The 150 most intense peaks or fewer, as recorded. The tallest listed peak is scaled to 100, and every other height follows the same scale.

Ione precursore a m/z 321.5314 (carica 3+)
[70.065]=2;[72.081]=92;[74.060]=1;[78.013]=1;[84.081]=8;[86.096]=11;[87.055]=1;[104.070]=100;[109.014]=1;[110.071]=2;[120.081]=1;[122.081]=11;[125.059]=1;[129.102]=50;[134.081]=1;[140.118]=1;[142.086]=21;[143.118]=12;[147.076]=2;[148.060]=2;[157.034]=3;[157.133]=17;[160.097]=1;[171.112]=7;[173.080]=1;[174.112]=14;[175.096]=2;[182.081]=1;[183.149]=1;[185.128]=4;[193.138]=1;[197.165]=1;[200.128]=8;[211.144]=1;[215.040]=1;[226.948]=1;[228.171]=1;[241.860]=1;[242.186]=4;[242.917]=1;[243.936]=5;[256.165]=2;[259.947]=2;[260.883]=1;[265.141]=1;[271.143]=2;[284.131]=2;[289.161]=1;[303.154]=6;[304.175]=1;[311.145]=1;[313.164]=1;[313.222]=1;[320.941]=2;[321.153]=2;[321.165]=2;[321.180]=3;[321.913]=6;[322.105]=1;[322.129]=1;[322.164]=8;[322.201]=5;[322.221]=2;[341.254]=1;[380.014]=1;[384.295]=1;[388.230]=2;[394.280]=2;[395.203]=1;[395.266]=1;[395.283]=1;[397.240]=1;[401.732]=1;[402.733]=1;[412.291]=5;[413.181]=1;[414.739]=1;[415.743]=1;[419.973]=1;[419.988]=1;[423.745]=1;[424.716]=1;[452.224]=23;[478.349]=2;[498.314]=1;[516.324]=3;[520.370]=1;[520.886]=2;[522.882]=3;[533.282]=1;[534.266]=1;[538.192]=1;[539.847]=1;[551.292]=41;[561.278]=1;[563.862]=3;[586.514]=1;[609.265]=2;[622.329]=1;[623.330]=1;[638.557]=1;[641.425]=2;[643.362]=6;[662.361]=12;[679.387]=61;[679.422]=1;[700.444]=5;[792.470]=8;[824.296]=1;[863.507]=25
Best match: VAIKVGGRY
Certainty: 99%
Elemental formula: C44H75N13O11; Precursor mass error: +1.5 ppm; Matched intensity: 52%; Bonds covered: 7 of 8; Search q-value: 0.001
Ion assignments: y1 at 182.081, y3 at 395.203, y4 at 452.224, y5 at 551.292, y6 at 679.387, y7 at 792.470, y8 at 863.507, b2 at 171.112, b4 at 412.291, y5-NH3 at 534.266, y6-NH3 at 662.361, y7-NH3++ at 388.230, y8-NH3++ at 423.745, b4-H2O at 394.280, b4-NH3 at 395.266, a2 at 143.118, a4 at 384.295, int. AI-CO at 157.133, int. AI at 185.128, int. KV at 228.171, int. IK at 242.186, int. AIK at 313.222, int. IKV at 341.254, imm(V) at 72.081, imm(K-NH3) at 84.081, imm(L/I) at 86.096, b4-H2O 13C at 395.283

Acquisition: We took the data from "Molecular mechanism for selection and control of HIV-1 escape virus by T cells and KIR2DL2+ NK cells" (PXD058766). The study's record names Homo sapiens and Human immunodeficiency virus 1. The sample: strain: CD4.221-C*12:02; material: B lymphoblastoid cells; treatment: HIV-1 NL4-3 infection; genotype: virus wild type; time: 3 days post infection; extract: HLA class I peptides (W6/32 immunoprecipitation); fraction: odd fraction pool. These are peptides measured without any protease digest. Instrument | Q Exactive HF.